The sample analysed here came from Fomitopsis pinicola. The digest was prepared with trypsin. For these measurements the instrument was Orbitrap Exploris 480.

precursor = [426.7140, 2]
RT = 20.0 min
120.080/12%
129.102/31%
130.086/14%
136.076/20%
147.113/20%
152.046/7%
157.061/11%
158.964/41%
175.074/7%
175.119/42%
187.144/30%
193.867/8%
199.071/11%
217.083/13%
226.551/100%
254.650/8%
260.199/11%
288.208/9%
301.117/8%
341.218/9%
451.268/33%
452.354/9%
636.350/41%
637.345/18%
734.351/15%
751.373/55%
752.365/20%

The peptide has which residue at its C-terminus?
R (arginine).

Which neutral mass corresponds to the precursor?
851.413 Da, obtained as 2 × (m/z − 1.00728).

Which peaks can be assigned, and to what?
imm F 120.080
y1+ 175.119
b2-H2O+ 199.071
b2+ 217.083
y2+ 288.208
y5+ 636.350
y6-NH3+ 734.351
y6+ 751.373

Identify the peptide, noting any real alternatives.
TDSFNLR, 90%

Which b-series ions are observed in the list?
b2.

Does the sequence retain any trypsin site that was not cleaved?
No, none.